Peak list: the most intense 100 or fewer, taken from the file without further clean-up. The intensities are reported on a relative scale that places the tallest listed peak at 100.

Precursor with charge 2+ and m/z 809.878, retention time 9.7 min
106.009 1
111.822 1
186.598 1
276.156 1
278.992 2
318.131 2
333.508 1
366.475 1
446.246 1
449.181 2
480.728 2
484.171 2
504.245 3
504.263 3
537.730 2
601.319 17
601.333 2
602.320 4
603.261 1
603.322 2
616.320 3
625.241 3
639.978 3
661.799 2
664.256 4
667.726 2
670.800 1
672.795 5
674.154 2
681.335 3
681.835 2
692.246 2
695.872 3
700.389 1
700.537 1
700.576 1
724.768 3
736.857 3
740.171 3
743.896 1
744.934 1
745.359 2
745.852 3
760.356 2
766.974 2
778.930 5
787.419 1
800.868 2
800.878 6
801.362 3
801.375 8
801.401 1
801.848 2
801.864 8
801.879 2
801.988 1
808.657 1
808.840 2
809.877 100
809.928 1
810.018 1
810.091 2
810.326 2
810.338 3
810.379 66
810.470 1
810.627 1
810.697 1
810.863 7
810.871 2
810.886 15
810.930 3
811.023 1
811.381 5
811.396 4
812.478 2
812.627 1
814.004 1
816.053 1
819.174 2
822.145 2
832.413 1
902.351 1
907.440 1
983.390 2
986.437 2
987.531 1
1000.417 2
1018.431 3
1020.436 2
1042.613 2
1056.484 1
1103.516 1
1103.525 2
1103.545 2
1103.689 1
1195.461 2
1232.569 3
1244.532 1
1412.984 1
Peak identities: y2 276.156, y4 504.263, y5 601.319, y5 isotope 602.320, b5 603.261, y5 2nd isotope 603.322, y6 700.389, y13^2 745.359, y7 787.419, prec-18^2 800.868, prec-17^2 801.362, prec^2 809.877, b8-17 902.351, b9-18 1000.417, b9 1018.431, y10 1103.525, y11 1232.569, b11 1244.532
Potential peptides:
1. EEKESNDSVPEVKE	secure
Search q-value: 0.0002; Measured neutral mass: 1617.741 Da

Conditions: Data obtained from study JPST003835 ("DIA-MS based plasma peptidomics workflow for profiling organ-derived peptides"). The sample derives from Mus musculus. Sample conditions: material: liver; extract: endogenous peptide extract. The experiment did not involve protease digestion of the sample. Spectra from timsTOF HT.